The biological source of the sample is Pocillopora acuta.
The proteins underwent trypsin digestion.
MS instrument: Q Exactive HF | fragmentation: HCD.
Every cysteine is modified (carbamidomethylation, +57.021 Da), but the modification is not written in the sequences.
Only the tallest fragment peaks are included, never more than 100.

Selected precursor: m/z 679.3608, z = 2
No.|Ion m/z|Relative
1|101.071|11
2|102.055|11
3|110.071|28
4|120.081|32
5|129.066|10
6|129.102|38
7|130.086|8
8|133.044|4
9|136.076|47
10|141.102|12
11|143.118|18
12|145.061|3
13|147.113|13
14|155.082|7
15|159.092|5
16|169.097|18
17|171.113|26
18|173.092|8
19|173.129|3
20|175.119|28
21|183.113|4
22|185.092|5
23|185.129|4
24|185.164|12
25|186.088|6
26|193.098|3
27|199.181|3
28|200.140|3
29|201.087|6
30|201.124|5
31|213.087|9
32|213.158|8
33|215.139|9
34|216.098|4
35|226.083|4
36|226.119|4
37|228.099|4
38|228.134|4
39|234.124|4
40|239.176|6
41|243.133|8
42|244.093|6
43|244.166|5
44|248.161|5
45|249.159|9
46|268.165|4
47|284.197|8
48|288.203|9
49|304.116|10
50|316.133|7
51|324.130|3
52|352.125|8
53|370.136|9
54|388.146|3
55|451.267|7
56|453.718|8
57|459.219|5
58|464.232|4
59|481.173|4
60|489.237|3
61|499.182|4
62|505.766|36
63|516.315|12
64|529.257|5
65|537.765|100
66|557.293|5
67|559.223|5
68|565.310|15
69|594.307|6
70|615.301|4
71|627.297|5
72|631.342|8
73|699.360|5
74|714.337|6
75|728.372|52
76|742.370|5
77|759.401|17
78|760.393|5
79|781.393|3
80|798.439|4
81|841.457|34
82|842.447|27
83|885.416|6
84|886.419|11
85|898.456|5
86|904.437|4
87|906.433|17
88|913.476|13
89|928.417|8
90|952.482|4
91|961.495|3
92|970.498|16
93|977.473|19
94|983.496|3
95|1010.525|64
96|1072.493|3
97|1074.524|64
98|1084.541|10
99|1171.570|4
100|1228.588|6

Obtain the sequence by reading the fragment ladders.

The uncharged mass of the precursor at m/z 679.3608 (2+) is 1356.707 Da.

y-ion ladder, read starting at the C-terminus, from H2O plus a proton (19.018):
y1 175.119: +156.101 = R
y2 288.203: +113.084 = L/I
y4 516.315: +228.112 = a gap that could be D + L/I, or E + V, or M + P
y5 631.342: +115.027 = D
y6 759.401: +128.059 = Q
y7 906.433: +147.032 = M(+15.99)
y8 977.473: +71.040 = A
y9 1074.524: +97.051 = P
Whole peptide (MH+) minus the last y ion: 283.19 = a stretch of undetermined residues

For the b series, read from the N-terminus and start from a proton (1.007):
b2 171.113: +170.106 = a gap that could be A + V, or G + L/I
b3 284.197: +113.084 = L/I

Combined: {170.106}LPAM[Oxidation]QD{228.112}LR. These steps give only the mass of each gap. L is written for L/I.

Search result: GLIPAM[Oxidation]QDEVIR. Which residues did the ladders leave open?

- GL: calculated 170.106, observed 170.106
- EV: calculated 228.111, observed 228.112
The peptide's calculated mass is 1356.707 Da.

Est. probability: 99%
Peak assignments:
175.119,y1
288.203,y2
516.315,y4
631.342,y5
759.401,y6
906.433,y7
453.718,y7^2
977.473,y8
489.237,y8^2
1074.524,y9
537.765,y9^2
594.307,y10^2
171.113,b2
284.197,b3
742.370,y6-NH3
913.476,y8-CH4SO
1010.525,y9-CH4SO
505.766,y9-CH4SO^2
529.257,y9-NH3^2
143.118,a2
316.133,int. PAM[Oxidation]
101.071,Imm-Q
102.055,Imm-E